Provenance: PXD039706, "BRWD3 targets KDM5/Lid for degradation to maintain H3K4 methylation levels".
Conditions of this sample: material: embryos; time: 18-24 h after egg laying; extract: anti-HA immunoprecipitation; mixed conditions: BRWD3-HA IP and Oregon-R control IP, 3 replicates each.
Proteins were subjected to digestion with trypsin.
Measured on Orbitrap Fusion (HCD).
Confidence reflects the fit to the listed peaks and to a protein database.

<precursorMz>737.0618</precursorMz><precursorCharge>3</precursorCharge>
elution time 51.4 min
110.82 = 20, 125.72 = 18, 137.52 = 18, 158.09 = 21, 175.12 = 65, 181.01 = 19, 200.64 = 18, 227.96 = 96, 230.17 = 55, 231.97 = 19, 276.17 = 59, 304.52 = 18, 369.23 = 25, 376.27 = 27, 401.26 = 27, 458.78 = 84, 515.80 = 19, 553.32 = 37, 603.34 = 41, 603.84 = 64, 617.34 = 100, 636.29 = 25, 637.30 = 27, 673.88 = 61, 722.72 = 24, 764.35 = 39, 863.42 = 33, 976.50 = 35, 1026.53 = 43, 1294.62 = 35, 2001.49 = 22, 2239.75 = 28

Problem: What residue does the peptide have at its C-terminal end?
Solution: Arginine (R).

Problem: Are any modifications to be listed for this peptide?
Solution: Yes, the peptide bears a TMT 6/10/11-plex tag on the N-terminus and a TMT 6/10/11-plex tag on K2.

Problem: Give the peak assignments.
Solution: y1-NH3 (158.09); y1 (175.12); intact tag (230.17); y2 (276.17); b3(2+) (401.26); b4(2+) (458.78); b7(2+) (617.34); y6 (636.29); b8(2+) (673.88); y7 (764.35); y8 (863.42); y9 (976.50)

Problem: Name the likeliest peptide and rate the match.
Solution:
* [+229.1629]-VK[+229.1629]DDTSELVQSSGETR | 99%